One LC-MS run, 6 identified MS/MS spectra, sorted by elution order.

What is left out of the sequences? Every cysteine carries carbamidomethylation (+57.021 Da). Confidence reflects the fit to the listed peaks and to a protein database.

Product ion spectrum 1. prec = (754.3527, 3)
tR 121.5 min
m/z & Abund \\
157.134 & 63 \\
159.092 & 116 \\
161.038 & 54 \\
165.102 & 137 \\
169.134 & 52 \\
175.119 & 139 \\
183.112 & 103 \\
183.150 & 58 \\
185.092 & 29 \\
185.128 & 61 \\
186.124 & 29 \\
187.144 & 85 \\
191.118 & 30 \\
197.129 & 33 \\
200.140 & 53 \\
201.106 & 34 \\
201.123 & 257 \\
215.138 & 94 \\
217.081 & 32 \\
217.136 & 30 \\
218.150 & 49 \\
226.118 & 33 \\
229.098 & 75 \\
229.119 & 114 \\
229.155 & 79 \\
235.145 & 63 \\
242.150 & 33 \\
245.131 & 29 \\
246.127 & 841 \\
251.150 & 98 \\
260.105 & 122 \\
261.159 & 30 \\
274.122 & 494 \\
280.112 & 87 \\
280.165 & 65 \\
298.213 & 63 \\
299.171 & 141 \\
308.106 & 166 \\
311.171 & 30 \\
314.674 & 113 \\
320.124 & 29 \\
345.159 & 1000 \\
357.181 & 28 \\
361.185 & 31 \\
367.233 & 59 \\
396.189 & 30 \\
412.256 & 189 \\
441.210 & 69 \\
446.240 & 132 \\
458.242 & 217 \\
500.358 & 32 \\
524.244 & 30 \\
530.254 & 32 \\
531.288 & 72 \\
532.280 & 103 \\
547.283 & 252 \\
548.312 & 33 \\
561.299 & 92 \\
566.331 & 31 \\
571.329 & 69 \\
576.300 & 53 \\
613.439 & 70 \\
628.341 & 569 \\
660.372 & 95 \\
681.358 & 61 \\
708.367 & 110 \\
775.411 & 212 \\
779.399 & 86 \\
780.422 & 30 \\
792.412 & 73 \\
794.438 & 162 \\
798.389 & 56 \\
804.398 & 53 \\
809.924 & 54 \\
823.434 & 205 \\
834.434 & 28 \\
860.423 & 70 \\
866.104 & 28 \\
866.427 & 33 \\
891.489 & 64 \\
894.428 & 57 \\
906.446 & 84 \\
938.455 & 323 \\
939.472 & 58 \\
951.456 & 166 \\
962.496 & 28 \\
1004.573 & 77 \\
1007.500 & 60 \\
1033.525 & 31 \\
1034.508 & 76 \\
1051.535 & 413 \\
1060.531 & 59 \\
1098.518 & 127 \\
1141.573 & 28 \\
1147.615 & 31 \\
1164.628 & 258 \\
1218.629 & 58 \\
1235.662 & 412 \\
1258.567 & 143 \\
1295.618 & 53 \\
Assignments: 175.119 [y1], 361.185 [y3], 531.288 [y5], 628.341 [y6], 314.674 [y6 2+], 775.411 [y7], 906.446 [y8], 1007.500 [y9], 1295.618 [y13], 229.119 [b2], 201.123 [a2]
Leading candidate: DLYSNCVLSGGSTMFPGIADR via the M+1 peak
Match probability: 0.90
Mods: only the fixed ones
Calculated monoisotopic mass: 2259.0300 Da
Explained intensity: 15%
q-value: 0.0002
Organism: Nematostella vectensis

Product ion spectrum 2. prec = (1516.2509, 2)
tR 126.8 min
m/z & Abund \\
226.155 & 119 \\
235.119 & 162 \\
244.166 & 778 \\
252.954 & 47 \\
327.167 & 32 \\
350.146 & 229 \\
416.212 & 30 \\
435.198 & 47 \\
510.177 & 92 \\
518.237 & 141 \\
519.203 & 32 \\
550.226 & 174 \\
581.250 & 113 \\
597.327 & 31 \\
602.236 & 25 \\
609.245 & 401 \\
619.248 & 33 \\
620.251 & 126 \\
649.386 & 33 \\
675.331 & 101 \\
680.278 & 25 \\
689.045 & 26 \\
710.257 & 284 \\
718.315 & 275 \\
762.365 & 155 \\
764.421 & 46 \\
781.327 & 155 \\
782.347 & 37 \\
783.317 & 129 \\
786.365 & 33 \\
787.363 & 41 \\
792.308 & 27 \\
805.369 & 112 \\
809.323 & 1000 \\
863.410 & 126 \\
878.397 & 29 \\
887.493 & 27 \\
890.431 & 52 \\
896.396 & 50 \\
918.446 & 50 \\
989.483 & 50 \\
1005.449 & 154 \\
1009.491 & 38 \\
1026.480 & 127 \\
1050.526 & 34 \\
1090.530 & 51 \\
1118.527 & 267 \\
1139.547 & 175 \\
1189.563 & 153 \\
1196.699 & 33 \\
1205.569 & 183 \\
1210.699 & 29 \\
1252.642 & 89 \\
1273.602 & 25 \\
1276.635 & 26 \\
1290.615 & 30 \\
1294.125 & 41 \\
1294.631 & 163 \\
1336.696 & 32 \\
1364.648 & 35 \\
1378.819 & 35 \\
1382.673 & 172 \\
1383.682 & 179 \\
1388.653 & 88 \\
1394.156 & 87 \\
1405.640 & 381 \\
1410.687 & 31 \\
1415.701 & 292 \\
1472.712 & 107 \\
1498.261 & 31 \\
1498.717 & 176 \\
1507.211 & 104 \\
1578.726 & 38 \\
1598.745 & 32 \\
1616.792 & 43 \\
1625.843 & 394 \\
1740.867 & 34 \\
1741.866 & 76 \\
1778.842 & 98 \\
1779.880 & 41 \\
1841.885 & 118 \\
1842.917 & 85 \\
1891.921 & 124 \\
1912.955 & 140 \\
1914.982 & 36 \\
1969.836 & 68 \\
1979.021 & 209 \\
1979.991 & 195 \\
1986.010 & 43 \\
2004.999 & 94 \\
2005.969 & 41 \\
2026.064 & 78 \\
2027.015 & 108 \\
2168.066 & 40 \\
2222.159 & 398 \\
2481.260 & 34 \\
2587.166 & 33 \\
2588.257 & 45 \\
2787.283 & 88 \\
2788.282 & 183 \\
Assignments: 244.166 [y2], 416.212 [y4], 675.331 [y7], 762.365 [y8], 863.410 [y9], 1026.480 [y10], 1139.547 [y11], 1252.642 [y12], 1415.701 [y13], 1625.843 [y15], 1740.867 [y16], 1912.955 [y18], 2222.159 [y21], 2481.260 [y23], 435.198 [b4], 550.226 [b5], 710.257 [b6], 809.323 [b7], 1005.449 [b9], 1118.527 [b10], 1189.563 [b11], 1290.615 [b12], 1405.640 [b13], 1778.842 [b16], 1891.921 [b17], 2004.999 [b18], 2168.066 [b19], 1394.156 [b26 2+], 226.155 [y2-H2O], 781.327 [a7], 1090.530 [a10], 1507.211 [precursor-NH3 2+], 235.119 [int. PH], 350.146 [int. PHD], 510.177 [int. PHDC], 597.327 [int. PVLATD], 609.245 [int. PHDCV], 1741.866 [y16 13C]
Leading candidate: AEPHDCVPVLATDPLYILYTSGTTGDPK via the M+1 peak
Match probability: 0.99
Mods: only the fixed ones
Calculated monoisotopic mass: 3029.4692 Da
Explained intensity: 61%
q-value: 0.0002
Organism: Nematostella vectensis

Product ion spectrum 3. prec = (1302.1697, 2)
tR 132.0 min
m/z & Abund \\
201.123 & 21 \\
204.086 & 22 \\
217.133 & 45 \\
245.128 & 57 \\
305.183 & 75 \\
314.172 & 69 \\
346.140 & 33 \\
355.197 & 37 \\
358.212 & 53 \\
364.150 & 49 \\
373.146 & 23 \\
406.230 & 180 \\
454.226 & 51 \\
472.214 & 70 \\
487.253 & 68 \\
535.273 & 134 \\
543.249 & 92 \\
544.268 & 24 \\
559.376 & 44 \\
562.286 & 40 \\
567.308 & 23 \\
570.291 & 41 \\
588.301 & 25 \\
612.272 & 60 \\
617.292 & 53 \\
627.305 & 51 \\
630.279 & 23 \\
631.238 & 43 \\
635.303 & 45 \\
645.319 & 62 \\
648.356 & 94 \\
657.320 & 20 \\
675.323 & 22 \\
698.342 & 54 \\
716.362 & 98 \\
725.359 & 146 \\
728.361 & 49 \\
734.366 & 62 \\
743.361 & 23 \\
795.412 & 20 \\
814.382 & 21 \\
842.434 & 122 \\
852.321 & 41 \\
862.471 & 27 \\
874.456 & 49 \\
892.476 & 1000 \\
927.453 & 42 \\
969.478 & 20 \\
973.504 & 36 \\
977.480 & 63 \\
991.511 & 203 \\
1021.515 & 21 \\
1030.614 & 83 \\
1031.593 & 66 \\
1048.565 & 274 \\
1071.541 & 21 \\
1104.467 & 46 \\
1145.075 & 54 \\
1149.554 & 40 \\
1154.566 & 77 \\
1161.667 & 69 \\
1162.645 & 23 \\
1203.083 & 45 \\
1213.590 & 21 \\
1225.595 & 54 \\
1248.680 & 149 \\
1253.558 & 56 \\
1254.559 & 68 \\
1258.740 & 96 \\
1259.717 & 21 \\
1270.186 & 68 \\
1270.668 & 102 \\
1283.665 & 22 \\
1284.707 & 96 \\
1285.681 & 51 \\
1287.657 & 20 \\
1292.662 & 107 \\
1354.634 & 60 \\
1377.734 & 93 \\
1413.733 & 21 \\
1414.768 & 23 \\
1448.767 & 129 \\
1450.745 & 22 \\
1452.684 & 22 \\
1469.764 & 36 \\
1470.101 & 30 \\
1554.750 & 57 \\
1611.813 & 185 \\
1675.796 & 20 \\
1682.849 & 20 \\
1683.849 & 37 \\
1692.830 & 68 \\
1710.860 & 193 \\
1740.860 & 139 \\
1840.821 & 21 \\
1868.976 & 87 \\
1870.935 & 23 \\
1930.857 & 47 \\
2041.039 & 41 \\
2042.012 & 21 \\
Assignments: 305.183 [y3], 406.230 [y4], 535.273 [y5], 648.356 [y6], 795.412 [y7], 892.476 [y8], 1048.565 [y10], 1161.667 [y11], 1248.680 [y12], 1377.734 [y13], 1448.767 [y14], 1740.860 [y16], 1868.976 [y17], 2041.039 [y19], 1071.541 [y20 2+], 1145.075 [y21 2+], 314.172 [b3], 562.286 [b5], 734.366 [b7], 862.471 [b8], 991.511 [b9], 1154.566 [b10], 1225.595 [b11], 1354.634 [b12], 1554.750 [b14], 1611.813 [b15], 1710.860 [b16], 201.123 [y2-NH3], 874.456 [y8-H2O], 544.268 [b5-H2O], 645.319 [b6-H2O], 716.362 [b7-H2O], 973.504 [b9-H2O], 1692.830 [b16-H2O], 969.478 [b18-NH3 2+], 1292.662 [precursor-H2O 2+], 217.133 [int. PF-CO], 245.128 [int. PF], 346.140 [int. DFT-H2O], 358.212 [int. PFL], 364.150 [int. DFT], 487.253 [int. PFLE], 588.301 [int. PFLET]
Leading candidate: VVDFTTAKEYAESLGVPFLETSAK via the M+1 peak
Match probability: 0.99
Mods: none
Calculated monoisotopic mass: 2601.3214 Da
Explained intensity: 63%
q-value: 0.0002
Organism: Nematostella vectensis

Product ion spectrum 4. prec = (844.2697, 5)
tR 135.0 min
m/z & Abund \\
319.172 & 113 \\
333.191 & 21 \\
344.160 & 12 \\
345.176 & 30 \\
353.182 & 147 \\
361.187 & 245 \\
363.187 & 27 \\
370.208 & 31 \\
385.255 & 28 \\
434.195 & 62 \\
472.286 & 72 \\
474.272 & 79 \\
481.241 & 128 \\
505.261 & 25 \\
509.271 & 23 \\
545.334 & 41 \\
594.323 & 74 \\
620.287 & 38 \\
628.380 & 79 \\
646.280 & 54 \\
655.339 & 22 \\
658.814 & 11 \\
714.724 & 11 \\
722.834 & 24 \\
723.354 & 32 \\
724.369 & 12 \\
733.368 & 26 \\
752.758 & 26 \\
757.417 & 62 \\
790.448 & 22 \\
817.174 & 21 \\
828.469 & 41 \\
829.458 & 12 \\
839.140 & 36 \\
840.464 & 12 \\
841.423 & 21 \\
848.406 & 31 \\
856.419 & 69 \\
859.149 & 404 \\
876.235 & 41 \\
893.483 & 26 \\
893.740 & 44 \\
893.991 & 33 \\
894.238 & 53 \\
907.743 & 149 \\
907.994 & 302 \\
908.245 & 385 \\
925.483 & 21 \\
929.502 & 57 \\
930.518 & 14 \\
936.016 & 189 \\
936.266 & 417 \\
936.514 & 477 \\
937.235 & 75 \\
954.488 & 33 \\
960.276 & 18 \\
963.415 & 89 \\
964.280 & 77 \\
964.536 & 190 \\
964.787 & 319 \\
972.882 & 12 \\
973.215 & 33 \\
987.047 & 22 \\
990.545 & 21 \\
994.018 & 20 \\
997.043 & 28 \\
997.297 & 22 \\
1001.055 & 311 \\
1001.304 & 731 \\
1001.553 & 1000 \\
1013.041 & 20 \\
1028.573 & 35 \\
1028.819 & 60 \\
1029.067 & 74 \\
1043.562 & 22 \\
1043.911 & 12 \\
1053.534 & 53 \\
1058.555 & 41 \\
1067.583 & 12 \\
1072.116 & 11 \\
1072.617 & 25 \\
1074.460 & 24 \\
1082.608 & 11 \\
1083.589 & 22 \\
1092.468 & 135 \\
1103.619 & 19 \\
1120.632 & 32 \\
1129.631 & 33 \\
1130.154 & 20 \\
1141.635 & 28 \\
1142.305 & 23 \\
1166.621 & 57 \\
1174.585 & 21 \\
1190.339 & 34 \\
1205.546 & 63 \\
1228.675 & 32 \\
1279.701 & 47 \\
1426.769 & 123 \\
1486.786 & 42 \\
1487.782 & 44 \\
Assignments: 319.172 [y3], 434.195 [y4], 646.280 [y6], 856.419 [y8], 1486.786 [y13], 936.016 [y16 2+], 1013.041 [y18 2+], 859.149 [y23 3+], 972.882 [y26 3+], 1043.562 [y28 3+], 361.187 [b3], 474.272 [b4], 1082.608 [b29 3+], 1190.339 [b32 3+], 1279.701 [y23-NH3 2+], 344.160 [b3-NH3], 1166.621 [b11-NH3], 333.191 [a3], 936.514 [y16 2+ 13C], 973.215 [y26 3+ 13C], 1487.782 [y13 13C]
Leading candidate: NVFIIGATNRPDIIDPAILRPGRLDQLIYIPLPDDGSR via the M+3 peak
Match probability: 0.85
Mods: none
Calculated monoisotopic mass: 4213.3012 Da
Explained intensity: 24%
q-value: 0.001
Organism: Nematostella vectensis

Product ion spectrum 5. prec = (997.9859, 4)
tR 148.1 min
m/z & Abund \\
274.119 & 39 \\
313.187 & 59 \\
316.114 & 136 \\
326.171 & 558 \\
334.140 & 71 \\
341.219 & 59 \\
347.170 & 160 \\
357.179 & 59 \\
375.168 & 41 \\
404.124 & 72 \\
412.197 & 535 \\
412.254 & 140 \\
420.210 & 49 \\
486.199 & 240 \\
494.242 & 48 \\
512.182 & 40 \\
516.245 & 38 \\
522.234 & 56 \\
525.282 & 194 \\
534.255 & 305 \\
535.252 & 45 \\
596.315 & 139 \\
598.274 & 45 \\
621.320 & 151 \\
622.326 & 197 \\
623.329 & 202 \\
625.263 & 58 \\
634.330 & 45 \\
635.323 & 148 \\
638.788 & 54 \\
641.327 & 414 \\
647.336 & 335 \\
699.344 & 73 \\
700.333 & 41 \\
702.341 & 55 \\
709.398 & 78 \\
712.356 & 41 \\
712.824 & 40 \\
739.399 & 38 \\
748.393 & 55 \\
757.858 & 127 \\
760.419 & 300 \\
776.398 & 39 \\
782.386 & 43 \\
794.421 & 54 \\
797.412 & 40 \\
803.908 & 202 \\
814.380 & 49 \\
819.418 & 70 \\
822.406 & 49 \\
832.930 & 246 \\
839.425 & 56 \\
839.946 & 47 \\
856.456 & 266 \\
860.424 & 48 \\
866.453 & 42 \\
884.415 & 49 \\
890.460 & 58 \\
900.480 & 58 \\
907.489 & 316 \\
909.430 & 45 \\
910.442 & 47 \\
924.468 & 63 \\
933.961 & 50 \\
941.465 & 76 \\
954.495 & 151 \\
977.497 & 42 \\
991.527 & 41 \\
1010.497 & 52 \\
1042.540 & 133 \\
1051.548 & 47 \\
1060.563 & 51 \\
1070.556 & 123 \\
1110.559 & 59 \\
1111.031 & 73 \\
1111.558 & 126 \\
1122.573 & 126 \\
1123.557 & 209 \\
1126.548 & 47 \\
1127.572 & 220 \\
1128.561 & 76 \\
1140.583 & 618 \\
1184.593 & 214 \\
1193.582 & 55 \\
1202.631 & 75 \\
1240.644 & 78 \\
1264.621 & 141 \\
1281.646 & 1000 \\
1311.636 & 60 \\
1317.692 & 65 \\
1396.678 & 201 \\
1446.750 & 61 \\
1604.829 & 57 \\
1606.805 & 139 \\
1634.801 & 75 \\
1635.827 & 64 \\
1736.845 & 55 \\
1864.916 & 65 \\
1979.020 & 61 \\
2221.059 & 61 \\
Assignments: 420.210 [y4], 534.255 [y5], 647.336 [y6], 760.419 [y7], 907.489 [y8], 1070.556 [y9], 1127.572 [y10], 1184.593 [y11], 1281.646 [y12], 641.327 [y12 2+], 1396.678 [y13], 1606.805 [y15], 803.908 [y15 2+], 1126.548 [y20 2+], 512.182 [b4], 625.263 [b5], 909.430 [b8], 1634.801 [b14], 1864.916 [b16], 2221.059 [b19], 1111.031 [b19 2+], 516.245 [y5-H2O], 890.460 [y8-NH3], 1110.559 [y10-NH3], 1264.621 [y12-NH3], 334.140 [b3-H2O], 326.171 [int. PLD], 341.219 [int. LLN], 357.179 [int. ELN], 375.168 [int. PGGY], 404.124 [int. NEC], 486.199 [int. CPLD], 522.234 [int. PGGYF], 1111.558 [y10-NH3 13C]
Leading candidate: STYCLLNGLLDRDLTELNECPLDPGGYFIINGSEK via the M+2 peak
Match probability: 0.95
Mods: only the fixed ones
Calculated monoisotopic mass: 3985.9078 Da
Explained intensity: 48%
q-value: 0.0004
Organism: Nematostella vectensis

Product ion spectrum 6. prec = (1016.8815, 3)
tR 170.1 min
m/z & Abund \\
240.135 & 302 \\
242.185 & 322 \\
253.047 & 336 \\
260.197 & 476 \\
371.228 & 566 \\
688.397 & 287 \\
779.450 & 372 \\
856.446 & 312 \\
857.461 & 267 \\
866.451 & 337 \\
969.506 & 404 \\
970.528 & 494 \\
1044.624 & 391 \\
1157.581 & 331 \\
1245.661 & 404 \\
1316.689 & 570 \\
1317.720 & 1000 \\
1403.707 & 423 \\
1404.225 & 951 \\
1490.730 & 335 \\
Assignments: 260.197 [y2], 688.397 [y5], 1245.661 [y10], 1316.689 [y11], 779.450 [y13 2+], 242.185 [b2], 371.228 [b3], 856.446 [b7], 857.461 [b14-NH3 2+]
Leading candidate: IKENEELIIDYEKLASDLLEWIEIK via the M+2 peak
Match probability: 0.85
Mods: none
Calculated monoisotopic mass: 3045.6162 Da
Explained intensity: 40%
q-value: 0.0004
Organism: Nematostella vectensis

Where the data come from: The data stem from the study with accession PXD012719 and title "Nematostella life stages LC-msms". The sample originates from Nematostella vectensis. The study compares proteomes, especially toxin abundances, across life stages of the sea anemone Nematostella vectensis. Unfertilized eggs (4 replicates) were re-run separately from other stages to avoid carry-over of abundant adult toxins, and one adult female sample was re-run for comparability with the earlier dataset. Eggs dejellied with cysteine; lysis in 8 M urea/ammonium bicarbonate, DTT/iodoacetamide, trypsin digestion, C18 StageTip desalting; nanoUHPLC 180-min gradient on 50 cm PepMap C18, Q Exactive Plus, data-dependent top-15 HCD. Digestion was done with trypsin. Fragmentation method: HCD.